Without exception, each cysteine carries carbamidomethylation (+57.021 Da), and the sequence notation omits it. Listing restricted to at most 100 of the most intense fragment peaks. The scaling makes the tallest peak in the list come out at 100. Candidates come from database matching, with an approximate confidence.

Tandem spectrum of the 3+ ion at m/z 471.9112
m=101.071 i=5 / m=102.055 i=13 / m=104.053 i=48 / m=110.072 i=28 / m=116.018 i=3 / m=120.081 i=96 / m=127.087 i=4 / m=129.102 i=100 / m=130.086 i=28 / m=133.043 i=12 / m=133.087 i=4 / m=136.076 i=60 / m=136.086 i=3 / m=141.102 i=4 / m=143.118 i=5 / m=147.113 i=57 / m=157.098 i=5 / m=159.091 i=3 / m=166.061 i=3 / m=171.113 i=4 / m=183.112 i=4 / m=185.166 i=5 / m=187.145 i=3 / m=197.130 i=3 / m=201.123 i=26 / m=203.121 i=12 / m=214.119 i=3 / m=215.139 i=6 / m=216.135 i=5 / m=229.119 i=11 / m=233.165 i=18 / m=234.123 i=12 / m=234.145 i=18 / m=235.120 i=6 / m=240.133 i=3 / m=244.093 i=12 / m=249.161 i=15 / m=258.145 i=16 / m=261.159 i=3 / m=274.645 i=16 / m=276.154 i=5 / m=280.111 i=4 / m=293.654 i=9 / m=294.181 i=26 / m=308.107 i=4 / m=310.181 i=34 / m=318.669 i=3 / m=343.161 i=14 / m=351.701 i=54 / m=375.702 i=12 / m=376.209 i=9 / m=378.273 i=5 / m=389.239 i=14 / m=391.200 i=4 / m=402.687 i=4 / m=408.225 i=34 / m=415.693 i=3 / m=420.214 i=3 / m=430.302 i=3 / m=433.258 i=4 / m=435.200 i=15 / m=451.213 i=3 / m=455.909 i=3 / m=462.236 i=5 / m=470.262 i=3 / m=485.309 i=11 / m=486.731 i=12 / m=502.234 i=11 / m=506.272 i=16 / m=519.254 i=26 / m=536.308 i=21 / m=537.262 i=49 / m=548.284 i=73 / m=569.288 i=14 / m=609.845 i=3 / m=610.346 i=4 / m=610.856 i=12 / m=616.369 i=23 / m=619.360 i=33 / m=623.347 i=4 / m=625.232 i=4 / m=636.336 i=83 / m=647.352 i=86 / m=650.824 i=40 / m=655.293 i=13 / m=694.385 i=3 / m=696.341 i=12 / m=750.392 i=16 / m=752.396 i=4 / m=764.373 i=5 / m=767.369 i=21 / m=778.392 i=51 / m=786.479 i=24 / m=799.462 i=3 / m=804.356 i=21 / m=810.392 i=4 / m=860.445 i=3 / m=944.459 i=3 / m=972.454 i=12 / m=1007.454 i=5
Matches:
- LYRDVMVENFK | 99%
Molecular formula: C64H100N16O18S; Theoretical neutral mass: 1412.7122 Da; Precursor mass error: -0.3 ppm; Bonds covered: 10 of 10; Protein: Zinc finger protein 227 (ZNF227, Q86WZ6)
Fragment assignments:
- 129.102: y1-H2O
- 120.081: immonium F
- 647.352: b5
- 636.336: y5
- 548.284: b4
- 136.076: immonium Y
- 147.113: y1
- 778.392: b6
- 537.262: y4
- 104.053: immonium M
- 650.824: y10++
- 408.225: y3
- 619.360: a5
- 130.086: y1-NH3
- 201.123: int(VE-CO)
- 294.181: y2
- 519.254: y4-H2O
- 767.369: y6
- 750.392: a6
- 274.645: b4++
- 435.200: int(YRD)
- 249.161: a2
- 343.161: int(VEN)
- 569.288: y9++
- 102.055: immonium E
- 244.093: int(EN)
- 229.119: int(VE)
- 391.200: y3-NH3
- 433.258: b3
- 860.445: b7-NH3
- 318.669: y5++

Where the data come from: The sample is from Homo sapiens. Sample conditions: strain: U2OS; treatment: untreated; time: 0 h; extract: His10-SUMO-2 conjugate purification (denaturing). Digest: trypsin. These are HCD spectra.